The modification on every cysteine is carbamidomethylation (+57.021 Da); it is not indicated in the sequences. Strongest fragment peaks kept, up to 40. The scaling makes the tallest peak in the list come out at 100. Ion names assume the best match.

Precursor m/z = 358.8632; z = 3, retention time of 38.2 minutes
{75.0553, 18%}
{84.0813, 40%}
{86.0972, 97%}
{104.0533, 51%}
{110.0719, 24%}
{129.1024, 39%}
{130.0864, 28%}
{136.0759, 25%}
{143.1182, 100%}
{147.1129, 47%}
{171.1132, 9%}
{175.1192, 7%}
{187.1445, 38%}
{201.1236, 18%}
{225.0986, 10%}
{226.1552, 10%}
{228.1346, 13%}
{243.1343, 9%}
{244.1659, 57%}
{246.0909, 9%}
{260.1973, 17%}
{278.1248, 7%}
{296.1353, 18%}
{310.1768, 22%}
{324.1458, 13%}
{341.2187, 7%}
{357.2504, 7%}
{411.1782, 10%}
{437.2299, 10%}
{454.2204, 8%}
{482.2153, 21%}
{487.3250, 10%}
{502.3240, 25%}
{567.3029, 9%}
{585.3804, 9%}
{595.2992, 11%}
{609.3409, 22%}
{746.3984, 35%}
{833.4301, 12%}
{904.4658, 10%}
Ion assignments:
147.1129: y1
310.1768: y2
609.3409: y4
746.3984: y5
833.4301: y6
904.4658: y7
171.1132: b2
129.1024: y1-H2O
130.0864: y1-NH3
143.1182: a2
225.0986: internal SH
278.1248: internal ASH-H2O
296.1353: internal ASH
324.1458: internal HW
411.1782: internal SHW
437.2299: internal HWI
482.2153: internal ASHW
84.0813: immonium K-NH3
86.0972: immonium L/I
110.0719: immonium H
136.0759: immonium Y
Shortlist:
  GIASHWIYK, firm, 98%
Formula: C52H75N13O12
Calculated mass: 1073.5658 Da
Precursor error: +1.8 ppm
Backbone bonds with an ion: 6 of 8
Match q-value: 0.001
Neutral mass: 1073.568 Da
Order taken from the database: G1-I2, W6-I7

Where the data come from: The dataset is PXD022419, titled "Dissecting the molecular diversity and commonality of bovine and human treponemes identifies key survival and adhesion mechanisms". Sample conditions: organism: Treponema phagedenis; material: cell pellet. Peptides were produced with trypsin as the protease. Measured on Q Exactive.